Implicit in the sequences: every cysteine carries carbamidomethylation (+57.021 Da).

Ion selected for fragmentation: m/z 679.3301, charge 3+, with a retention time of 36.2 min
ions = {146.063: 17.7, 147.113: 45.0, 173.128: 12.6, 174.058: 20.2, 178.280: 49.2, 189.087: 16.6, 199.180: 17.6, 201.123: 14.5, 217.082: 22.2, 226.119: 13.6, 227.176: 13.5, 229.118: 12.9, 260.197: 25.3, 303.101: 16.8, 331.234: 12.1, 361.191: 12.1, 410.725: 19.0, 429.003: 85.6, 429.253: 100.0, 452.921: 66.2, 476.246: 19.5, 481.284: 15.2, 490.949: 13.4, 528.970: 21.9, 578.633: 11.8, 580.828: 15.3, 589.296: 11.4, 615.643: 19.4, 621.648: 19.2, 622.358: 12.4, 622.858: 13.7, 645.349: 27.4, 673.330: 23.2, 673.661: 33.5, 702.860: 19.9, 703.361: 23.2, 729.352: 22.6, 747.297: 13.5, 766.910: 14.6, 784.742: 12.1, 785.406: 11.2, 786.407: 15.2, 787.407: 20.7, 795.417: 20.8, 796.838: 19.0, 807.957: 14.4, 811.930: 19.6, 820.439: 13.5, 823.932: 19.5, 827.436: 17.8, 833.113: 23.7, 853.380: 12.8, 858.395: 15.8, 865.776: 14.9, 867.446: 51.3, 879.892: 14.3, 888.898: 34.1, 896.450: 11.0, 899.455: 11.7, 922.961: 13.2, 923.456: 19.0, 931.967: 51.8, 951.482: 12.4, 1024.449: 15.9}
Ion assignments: 147.113 -> y1, 260.197 -> y2, 331.234 -> y3, 580.828 -> y10^2, 645.349 -> y11^2, 702.860 -> y12^2, 766.910 -> y13^2, 823.932 -> y14^2, 867.446 -> y15^2, 578.633 -> y15^3, 931.967 -> y16^2, 621.648 -> y16^3, 174.058 -> b1, 303.101 -> b2, 747.297 -> b6, 796.838 -> b13^2, 853.380 -> b14^2, 888.898 -> b15^2, 922.961 -> y16-H2O^2, 923.456 -> y16-NH3^2, 879.892 -> b15-H2O^2, 146.063 -> a1, 673.330 -> parent-H2O^3, 673.661 -> parent-NH3^3, 703.361 -> y12^2 iso1
Assignment: [+42.0106]-MESNKDEAERCISIALK
Confidence in the match: near certain, 99%
Calculated monoisotopic mass: 2034.9714 Da | Intensity explained: 40% | Order not shown by the fragments: A8-S13
Another precursor seems to contribute: NRHEIAVMLLEGGANPDAK (3+, m/z 679.02): 729.352 -> y8, 820.439 -> b7, 858.395 -> y9, 951.482 -> b8

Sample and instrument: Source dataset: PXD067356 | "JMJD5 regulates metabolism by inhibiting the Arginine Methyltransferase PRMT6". Organisms in this study: Homo sapiens and Mus musculus. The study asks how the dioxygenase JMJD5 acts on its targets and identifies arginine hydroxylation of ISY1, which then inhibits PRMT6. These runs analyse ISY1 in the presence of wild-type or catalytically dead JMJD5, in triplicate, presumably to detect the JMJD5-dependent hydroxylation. Sample conditions: genotype: JMJD5 catalytically dead mutant. Enzyme used for proteolysis: trypsin. Fragmentation by HCD; spectra measured on Orbitrap Fusion Lumos.